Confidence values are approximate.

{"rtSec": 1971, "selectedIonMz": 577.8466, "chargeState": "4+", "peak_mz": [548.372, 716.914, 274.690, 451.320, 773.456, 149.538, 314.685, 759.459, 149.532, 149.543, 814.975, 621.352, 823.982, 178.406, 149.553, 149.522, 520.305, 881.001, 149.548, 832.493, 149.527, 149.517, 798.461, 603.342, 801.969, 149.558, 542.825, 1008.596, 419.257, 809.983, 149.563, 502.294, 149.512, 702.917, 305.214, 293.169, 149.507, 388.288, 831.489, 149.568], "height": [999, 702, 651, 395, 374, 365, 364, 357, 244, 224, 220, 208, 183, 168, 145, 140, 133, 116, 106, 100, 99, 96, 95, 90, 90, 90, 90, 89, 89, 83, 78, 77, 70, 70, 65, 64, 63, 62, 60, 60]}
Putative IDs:
1. (tmtpro)-NTTPLPRPPPGLTNPK(tmtpro) - 99%
Modified residues: a TMTpro tag on the N-terminus and a TMTpro tag on K16 | Molecular formula: C92[13C]14H176N24[15N]4O28 | Monoisotopic mass: 2307.3560 Da | Precursor error: +0.6 ppm | Protein's organism: Homo sapiens | Order taken from the database: P4-L5, P6-R7, P8-G11
Fragment matches: 451.32 [y1], 548.37 [y2], 274.69 [y2(2+)], 419.26 [b1], 520.31 [b2], 621.35 [b3], 831.49 [b5], 542.83 [b7(2+)], 716.91 [b11(2+)], 773.46 [b12(2+)], 823.98 [b13(2+)], 881.00 [b14(2+)], 502.29 [b2-18], 603.34 [b3-18], 814.98 [b13-18(2+)], 305.21 [cleaved tag]

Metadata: The sample was taken from Homo sapiens. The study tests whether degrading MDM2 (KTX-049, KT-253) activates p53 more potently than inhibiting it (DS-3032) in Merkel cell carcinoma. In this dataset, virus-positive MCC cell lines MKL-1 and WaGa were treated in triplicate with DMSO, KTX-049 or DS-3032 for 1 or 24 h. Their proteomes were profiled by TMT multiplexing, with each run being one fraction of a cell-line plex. Protease: trypsin. The instrument in this experiment was Orbitrap Fusion Lumos; ions were fragmented by HCD.